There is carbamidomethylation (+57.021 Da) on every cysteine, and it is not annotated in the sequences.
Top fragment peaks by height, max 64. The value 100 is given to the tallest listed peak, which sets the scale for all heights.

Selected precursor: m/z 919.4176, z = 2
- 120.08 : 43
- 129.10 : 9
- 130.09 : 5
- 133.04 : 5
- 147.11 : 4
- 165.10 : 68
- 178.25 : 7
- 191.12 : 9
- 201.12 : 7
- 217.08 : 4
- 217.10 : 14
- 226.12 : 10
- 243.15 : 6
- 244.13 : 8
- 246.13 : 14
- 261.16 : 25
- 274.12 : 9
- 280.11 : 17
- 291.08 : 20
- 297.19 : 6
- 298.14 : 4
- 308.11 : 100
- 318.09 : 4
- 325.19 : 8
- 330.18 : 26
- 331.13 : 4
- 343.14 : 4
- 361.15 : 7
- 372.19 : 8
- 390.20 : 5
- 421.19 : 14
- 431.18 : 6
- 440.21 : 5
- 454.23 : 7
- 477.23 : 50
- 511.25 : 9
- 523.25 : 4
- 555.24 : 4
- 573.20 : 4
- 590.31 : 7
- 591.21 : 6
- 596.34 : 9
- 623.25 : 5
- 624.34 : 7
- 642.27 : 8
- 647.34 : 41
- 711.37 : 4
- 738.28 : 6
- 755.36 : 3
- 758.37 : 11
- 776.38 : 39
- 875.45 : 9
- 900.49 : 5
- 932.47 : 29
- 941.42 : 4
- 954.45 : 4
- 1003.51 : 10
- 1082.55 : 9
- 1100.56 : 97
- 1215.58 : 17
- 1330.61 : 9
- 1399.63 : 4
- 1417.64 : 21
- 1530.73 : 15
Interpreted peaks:
* 147.11 = y1
* 261.16 = y2
* 390.20 = y3
* 477.23 = y4
* 590.31 = y5
* 647.34 = y6
* 776.38 = y7
* 875.45 = y8
* 932.47 = y9
* 1003.51 = y10
* 1100.56 = y11
* 1215.58 = y12
* 1330.61 = y13
* 1417.64 = y14
* 1530.73 = y15
* 308.11 = b2
* 421.19 = b3
* 623.25 = b5
* 738.28 = b6
* 129.10 = y1-H2O
* 130.09 = y1-NH3
* 243.15 = y2-H2O
* 244.13 = y2-NH3
* 372.19 = y3-H2O
* 758.37 = y7-H2O
* 1082.55 = y11-H2O
* 1399.63 = y14-H2O
* 280.11 = a2
* 201.12 = int LS
* 217.08 = int SE
* 226.12 = int PAG
* 246.13 = int CL-CO
* 274.12 = int CL
* 318.09 = int SDD
* 325.19 = int PAGV
* 331.13 = int SEN
* 343.14 = int CLS-H2O
* 361.15 = int CLS
* 431.18 = int LSDD
* 454.23 = int PAGVE
* 511.25 = int PAGVEG
* 120.08 = F immonium
* 133.04 = C(cam) immonium
Likeliest peptide: FCLSDDPAGVEGISENK, 99%
PTMs: only the fixed ones; Formula: C77H120N20O30S; Calculated monoisotopic mass: 1836.8200 Da; Error: +0.4 ppm; Share of listed intensity explained: 77%; Cleavages seen: 15 of 16; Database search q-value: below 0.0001; Observed mass: 1836.821 Da; Stretches of unproven order: F1-C2

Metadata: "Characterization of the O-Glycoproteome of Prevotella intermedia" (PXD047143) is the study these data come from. Organism of origin: Prevotella intermedia ATCC 25611 = DSM 20706. Experimental condition: strain: ATCC 25611. The digesting enzyme was trypsin. Instrument: Orbitrap Fusion Lumos.